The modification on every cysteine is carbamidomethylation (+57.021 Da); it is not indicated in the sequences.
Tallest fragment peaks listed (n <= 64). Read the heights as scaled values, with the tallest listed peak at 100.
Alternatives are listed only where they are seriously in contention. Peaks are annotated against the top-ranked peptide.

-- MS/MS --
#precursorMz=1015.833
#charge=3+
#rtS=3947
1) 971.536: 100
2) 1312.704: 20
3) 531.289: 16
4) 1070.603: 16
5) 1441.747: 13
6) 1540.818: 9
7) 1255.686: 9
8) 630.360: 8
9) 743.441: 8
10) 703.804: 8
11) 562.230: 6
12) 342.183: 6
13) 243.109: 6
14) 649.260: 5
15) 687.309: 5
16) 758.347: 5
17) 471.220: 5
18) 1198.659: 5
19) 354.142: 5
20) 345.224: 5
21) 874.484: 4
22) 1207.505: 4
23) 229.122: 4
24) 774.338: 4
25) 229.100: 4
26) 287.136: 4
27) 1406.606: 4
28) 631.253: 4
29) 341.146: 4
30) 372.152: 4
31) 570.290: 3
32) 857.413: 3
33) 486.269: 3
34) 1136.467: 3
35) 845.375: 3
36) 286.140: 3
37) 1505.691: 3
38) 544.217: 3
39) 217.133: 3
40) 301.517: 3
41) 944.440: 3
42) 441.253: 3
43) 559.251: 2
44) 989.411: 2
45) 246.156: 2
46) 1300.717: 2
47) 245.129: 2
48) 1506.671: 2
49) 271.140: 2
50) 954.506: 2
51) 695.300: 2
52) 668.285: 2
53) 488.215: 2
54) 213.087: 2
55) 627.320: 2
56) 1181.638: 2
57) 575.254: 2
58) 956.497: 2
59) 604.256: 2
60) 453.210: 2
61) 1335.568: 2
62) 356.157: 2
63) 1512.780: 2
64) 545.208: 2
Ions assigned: y2 at 246.156, y3 at 345.224, y5 at 531.289, y6 at 630.360, y7 at 743.441, y8 at 874.484, y9 at 971.536, y9(2+) at 486.269, y10 at 1070.603, y11 at 1198.659, y12 at 1255.686, y13 at 1312.704, y14 at 1441.747, y15 at 1540.818, b3 at 287.136, b6 at 562.230, b7 at 649.260, b10 at 989.411, b11 at 1136.467, b12 at 1207.505, b13 at 1335.568, b14 at 1406.606, y4-17(2+) at 229.122, y9-17 at 954.506, y11-17 at 1181.638, b4-18 at 356.157, b6-18 at 544.217, b6-17 at 545.208, b7-18 at 631.253, PD internal at 213.087, PM internal at 229.100, GGQ internal at 243.109, AQA internal at 271.140, VEG internal at 286.140, PDQ internal at 341.146, PML internal at 342.183, EGGQ internal at 372.152, VPML internal at 441.253, PDQF internal at 488.215, PDQFA internal at 559.251, PMLVGE internal at 627.320, PDQFAQ internal at 687.309
Top candidate: AQSSGMSPDQFAQAVVEGGQVPMLVGEVAR, very strong
Mods: none
Chemical formula: C129H209N37O44S2
Cleavages seen: 21 of 29
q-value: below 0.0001
Organism: Streptomyces peucetius

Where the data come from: The biological source of the sample is Streptomyces peucetius subsp. caesius. The proteins were cleaved with trypsin. Setup: Q Exactive HF, HCD.